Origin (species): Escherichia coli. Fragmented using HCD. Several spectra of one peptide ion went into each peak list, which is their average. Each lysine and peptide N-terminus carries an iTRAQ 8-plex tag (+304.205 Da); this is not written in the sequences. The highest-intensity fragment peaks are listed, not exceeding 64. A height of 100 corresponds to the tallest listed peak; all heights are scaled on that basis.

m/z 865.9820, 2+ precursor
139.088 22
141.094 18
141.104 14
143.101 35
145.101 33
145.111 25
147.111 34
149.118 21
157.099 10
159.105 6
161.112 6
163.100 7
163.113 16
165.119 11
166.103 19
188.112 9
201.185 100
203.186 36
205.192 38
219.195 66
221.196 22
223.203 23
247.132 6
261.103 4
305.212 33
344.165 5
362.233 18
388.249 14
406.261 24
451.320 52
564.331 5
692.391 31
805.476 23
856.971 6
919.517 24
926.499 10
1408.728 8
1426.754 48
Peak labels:
451.32 → y1
926.50 → y5
406.26 → b1
564.33 → b3
692.39 → b4
805.48 → b5
919.52 → b6
856.97 → precursor-18^2
305.21 → whole tag
Possible peptides:
- TTGQLNMTEK 0.99
Calculated monoisotopic mass: 1729.9494 Da | Residues whose order the peaks leave open: T2-G3, M7-E9